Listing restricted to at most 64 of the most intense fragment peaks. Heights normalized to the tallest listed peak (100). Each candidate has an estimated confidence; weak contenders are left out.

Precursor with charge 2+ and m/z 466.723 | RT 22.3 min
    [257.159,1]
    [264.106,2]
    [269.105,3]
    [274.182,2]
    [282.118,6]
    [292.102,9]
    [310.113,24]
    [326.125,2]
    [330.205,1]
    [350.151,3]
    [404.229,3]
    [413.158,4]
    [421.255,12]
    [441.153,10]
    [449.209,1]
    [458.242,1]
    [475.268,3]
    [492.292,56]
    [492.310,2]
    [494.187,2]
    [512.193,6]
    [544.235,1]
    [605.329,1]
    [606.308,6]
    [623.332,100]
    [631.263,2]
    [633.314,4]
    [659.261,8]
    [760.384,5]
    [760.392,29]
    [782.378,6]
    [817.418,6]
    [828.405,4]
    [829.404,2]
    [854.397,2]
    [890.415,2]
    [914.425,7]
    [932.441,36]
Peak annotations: 623.332 y5, 492.292 y4, 932.441 prec, 760.392 y6, 310.113 b3, 421.255 y3, 441.153 b4, 292.102 b3-H2O, 659.261 b6, 817.418 y7, 512.193 b5, 606.308 y5-NH3, 282.118 a3, 413.158 a4, 269.105 HM internal, 350.151 MAF internal, 475.268 y4-NH3, 404.229 y3-NH3, 274.182 y2, 326.125 GHM internal, 631.263 a6, 494.187 b5-H2O, 257.159 y2-NH3
Likeliest peptide: DGHMAFVR
Estimated confidence: firm, 99%
Formula: C40H61N13O11S
Share of listed intensity explained: 89%
Protein match: Lactoylglutathione lyase (CCNA_01375, A0A0H3C7Y0)
Residues: 108-115
Protein's organism: Caulobacter vibrioides
Stretches of unproven order: V7-R8

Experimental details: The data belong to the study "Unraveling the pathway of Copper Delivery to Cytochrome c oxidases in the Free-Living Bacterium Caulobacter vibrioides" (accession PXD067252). Origin (species): Caulobacter vibrioides NA1000. Digestion of the proteins employed trypsin. Note that the instrument was timsTOF Pro.